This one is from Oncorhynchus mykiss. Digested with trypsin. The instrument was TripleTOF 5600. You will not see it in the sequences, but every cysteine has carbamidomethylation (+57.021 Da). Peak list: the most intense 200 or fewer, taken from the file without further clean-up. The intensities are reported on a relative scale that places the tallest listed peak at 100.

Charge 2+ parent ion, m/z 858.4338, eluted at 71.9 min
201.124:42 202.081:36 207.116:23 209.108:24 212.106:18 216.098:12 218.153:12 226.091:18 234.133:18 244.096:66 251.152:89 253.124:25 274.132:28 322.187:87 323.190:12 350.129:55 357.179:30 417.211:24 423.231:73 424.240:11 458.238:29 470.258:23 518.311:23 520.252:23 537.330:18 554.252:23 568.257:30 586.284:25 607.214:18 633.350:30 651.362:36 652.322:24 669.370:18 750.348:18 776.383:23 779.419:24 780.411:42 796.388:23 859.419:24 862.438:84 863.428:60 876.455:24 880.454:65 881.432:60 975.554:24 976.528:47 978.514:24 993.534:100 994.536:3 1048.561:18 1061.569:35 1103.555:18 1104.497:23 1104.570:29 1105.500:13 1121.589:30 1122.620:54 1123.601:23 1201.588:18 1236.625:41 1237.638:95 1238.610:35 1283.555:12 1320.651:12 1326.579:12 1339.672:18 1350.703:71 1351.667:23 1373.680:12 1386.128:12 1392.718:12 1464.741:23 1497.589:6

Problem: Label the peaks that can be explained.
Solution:
251.152: b2
322.187: b3
423.231: b4
779.419: b7
880.454: b8
993.534: b9
1121.589: b10
1236.625: b11
350.129: y3-NH3
518.311: b5-H2O
862.438: b8-H2O
863.428: b8-NH3
976.528: b9-NH3
1104.570: b10-NH3
357.179: LDQ internal
470.258: LQDL internal
323.190: b3 isotope
994.536: b9 isotope

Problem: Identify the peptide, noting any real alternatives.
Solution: IHATLDQTLQDLNSF, 0.99

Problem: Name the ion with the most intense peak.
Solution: Identity of m/z 993.534: b9 - the first 9 residues (IHATLDQTL), charge 1+.

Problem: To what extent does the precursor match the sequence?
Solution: The m/z calculates to 858.4336, so the error is +0.3 ppm.

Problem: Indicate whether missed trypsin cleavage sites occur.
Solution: Missed sites: 0.

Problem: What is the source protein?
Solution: Tropomyosin 3 (LOC110496358, A0A8K9UBA0), residues 276 to 290.